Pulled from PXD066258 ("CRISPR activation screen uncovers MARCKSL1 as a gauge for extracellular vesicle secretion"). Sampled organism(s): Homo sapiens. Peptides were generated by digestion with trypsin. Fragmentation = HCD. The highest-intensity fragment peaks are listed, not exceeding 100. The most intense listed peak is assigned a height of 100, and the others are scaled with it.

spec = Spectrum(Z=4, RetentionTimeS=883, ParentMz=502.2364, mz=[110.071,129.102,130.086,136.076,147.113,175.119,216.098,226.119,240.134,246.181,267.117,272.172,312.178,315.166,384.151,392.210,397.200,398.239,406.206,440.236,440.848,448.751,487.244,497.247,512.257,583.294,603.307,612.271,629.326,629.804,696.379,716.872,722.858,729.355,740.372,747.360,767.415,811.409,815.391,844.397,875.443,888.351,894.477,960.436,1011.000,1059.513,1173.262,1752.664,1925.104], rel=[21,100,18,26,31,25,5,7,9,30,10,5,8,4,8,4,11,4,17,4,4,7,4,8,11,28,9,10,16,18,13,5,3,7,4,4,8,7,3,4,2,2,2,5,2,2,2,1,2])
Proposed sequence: QKEEVDSMSKDTTSQHR
P(correct): 0.90
Alternatives: none close
PTMs: none | Calculated monoisotopic mass: 2004.9171 Da | Share of listed intensity explained: 14% | Cleavages seen: 5 of 16 | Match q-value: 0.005 | Protein: PHD finger protein 3 (PHF3, Q92576) | Location: 1094-1110
Matched peaks:
  110.07 imm(H)
  175.12 y1
  240.13 b2-NH3
  312.18 y2
  440.24 y3
  844.40 y7
  1059.51 y9